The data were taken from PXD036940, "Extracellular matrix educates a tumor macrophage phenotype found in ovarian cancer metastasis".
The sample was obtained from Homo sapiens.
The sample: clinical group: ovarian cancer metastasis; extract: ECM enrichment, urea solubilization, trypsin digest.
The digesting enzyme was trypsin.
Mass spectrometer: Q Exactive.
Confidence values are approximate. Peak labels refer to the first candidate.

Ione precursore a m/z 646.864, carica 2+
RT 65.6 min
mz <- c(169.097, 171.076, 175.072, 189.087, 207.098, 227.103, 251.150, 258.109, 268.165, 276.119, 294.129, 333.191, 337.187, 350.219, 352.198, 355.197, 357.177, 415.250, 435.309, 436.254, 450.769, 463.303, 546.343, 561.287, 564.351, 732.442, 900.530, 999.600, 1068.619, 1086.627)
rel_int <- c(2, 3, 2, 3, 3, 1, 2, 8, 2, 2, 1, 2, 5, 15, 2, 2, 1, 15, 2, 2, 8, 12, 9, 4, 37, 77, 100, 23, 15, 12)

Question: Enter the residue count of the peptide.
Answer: The peptide is 13 residues long.

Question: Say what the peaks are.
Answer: 207.10 -> y(2) +ST, 294.13 -> y(3) +S, 561.29 -> y(6) +PAV, 350.22 -> b(3) +VLH, 463.30 -> b(4) +L, 564.35 -> b(5) +T, 732.44 -> b(7) +PA, 415.25 -> b(8)^2 +P, 900.53 -> b(9) +A, 450.77 -> b(9)^2, 999.60 -> b(10) +V, 1086.63 -> b(11) +S, 189.09 -> y(2)-H2O, 276.12 -> y(3)-H2O, 546.34 -> b(5)-H2O, 1068.62 -> b(11)-H2O, 435.31 -> a(4), 169.10 -> internal PA, 175.07 -> internal SS, 251.15 -> internal LH, 268.17 -> internal PAV, 337.19 -> internal PAPA, 352.20 -> internal HLT, 355.20 -> internal PAVS, 436.25 -> internal PAPAV

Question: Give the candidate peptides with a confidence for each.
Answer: {"VLHLTPAPAVSST": "99%"}

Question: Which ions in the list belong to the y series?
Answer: y2, y3 and y6.

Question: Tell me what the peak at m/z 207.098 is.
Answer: It is y(2) at m/z 207.098: the last 2 residues (ST), charge 1+.

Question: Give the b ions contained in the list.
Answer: b3, b4, b5, b7, b8, b9, b10 and b11.

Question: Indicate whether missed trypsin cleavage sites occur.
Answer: None present.